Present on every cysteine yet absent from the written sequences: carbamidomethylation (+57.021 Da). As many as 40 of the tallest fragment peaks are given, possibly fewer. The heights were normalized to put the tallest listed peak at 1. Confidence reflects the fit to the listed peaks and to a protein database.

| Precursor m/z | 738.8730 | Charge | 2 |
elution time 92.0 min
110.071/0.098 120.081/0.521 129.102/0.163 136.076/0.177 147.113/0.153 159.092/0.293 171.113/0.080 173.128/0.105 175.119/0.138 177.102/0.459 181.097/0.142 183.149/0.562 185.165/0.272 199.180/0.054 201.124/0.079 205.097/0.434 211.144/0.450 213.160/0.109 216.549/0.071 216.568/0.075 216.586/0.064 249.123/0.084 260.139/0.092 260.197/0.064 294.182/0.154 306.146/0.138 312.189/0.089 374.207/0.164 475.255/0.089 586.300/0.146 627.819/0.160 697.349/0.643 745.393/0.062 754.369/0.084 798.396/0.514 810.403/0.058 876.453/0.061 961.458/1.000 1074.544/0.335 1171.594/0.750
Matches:
1) GFTPLYTPFFMR (confidence 0.99)
Modified residues: none
Elemental formula: C73H101N15O16S
Theoretical neutral mass: 1475.7271 Da
Error: +2.9 ppm
Matched intensity: 76%
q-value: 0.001
Measured neutral mass: 1475.731 Da
Order not fixed by the main ion series: G1-F2, P8-F10
Ions assigned: imm. F (120.081) | imm. Y (136.076) | y1 (175.119) | a2 (177.102) | int(PL-CO) (183.149) | b2 (205.097) | int(PL) (211.144) | int(FT) (249.123) | int(TPL-H2O) (294.182) | b3 (306.146) | int(TPL) (312.189) | int(PLY) (374.207) | int(TPLY) (475.255) | y9++ (586.300) | y10-H2O++ (627.819) | y5 (697.349) | y6 (798.396) | y7 (961.458) | y8 (1074.544) | b10 (1171.594)

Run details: Digestion was done with trypsin. Mass spectrometer Q Exactive HF-X, fragmentation HCD.